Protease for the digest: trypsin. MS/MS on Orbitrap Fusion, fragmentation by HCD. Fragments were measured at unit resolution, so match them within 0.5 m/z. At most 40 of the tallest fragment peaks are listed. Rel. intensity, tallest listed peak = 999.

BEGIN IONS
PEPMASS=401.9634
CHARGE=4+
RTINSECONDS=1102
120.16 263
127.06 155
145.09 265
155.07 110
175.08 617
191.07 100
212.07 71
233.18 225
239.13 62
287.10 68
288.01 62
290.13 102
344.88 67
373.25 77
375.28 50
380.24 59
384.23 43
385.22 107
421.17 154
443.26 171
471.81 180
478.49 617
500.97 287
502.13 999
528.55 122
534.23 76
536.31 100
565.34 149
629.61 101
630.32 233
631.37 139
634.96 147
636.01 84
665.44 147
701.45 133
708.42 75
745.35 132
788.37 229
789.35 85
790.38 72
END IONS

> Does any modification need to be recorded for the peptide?
No modifications to list.

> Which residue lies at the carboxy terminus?
Arginine [R].

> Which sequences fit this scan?
TAFREVRPNIMDR
Posterior probability: 99%

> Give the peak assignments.
  120.16 immonium F
  145.09 a2
  155.07 b2-18
  175.08 y1
  290.13 y2
  373.25 y6^2+
  421.17 y3
  478.49 y11^3+
  500.97 y8^2+
  502.13 y12^3+
  534.23 y4
  536.31 b9^2+
  565.34 y9^2+
  630.32 y5-18
  745.35 y6

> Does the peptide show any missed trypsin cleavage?
The chain stayed uncut after R4, which makes 1.

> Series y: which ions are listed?
y1, y2, y3, y4, y6, y8, y9, y11 and y12.